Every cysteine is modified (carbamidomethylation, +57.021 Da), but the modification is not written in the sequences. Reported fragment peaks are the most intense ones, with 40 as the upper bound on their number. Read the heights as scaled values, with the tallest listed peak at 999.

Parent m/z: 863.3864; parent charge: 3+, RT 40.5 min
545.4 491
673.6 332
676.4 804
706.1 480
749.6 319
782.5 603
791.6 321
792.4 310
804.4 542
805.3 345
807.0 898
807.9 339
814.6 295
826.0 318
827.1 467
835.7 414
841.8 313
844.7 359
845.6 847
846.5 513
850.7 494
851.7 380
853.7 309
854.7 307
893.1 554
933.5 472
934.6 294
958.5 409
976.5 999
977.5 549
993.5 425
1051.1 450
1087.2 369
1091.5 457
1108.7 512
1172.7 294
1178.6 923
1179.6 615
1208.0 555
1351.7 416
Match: LMKDNKDTFGEMSDGDMQEQLR [secure, 99%]
Explained intensity: 62%
Cleavages seen: 14 of 21
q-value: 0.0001
From protein: Matrix remodeling associated 7 (Mxra7, A0A8I6GB26)
Position in protein: 148-169
Observed mass: 2587.137 Da
Order not fixed by the main ion series: N5-D7, T8-M12, Q20-L21
Peak annotations: 545.4 is y4, 706.1 is b12^2+, 749.6 is b13^2+, 804.4 is y6, 805.3 is y6 isotope, 807.0 is b14^2+, 826.0 is y21^3+, 835.7 is b15^2+, 845.6 is b7, 846.5 is b7 isotope, 893.1 is b16^2+, 958.5 is b17^2+, 976.5 is y8, 977.5 is y8 isotope, 1051.1 is y18^2+, 1087.2 is b19^2+, 1091.5 is y9, 1108.7 is y19^2+, 1172.7 is y20^2+, 1178.6 is y10, 1179.6 is y10 isotope, 1208.0 is b21^2+

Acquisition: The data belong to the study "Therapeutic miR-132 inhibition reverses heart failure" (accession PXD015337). Species sampled: Rattus norvegicus. The sample: material: neonatal rat cardiomyocytes, membrane protein fraction. Peptides were generated by digestion with trypsin. What were the spectra measured on? Orbitrap Fusion Lumos. Expect fragment mass errors of up to 0.5 m/z.